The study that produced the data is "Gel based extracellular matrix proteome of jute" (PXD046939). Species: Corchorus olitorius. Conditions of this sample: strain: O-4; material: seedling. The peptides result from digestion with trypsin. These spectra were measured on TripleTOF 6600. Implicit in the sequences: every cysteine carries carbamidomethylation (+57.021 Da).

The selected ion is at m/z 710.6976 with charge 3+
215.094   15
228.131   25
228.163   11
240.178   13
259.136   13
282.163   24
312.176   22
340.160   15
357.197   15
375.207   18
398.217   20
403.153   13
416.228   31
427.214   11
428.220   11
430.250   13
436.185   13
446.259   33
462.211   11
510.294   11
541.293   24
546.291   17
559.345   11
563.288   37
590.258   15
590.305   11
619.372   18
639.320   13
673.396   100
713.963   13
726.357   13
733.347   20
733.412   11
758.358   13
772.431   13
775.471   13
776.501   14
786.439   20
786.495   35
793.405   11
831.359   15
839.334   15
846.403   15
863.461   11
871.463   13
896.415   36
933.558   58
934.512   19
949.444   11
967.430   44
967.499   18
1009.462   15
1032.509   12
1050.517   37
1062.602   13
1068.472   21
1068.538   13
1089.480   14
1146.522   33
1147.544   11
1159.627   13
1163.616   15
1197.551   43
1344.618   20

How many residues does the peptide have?
Peptide length = 18 residues.

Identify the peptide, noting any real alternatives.
  KPYQTDYATEFLNIAEVK: 99%

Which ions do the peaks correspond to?
* 446.26 = y4
* 559.35 = y5
* 673.40 = y6
* 786.50 = y7
* 933.56 = y8
* 1062.60 = y9
* 1163.62 = y10
* 871.46 = y15++
* 259.14 = b4++
* 733.35 = b6
* 896.42 = b7
* 967.43 = b8
* 1068.47 = b9
* 1197.55 = b10
* 1344.62 = b11
* 949.44 = b8-H2O
* 1050.52 = b9-H2O
* 590.26 = b10-H2O++
* 228.13 = LN internal
* 375.21 = FLN internal
* 428.22 = NIAE internal

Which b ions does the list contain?
b4, b6, b7, b8, b9, b10 and b11.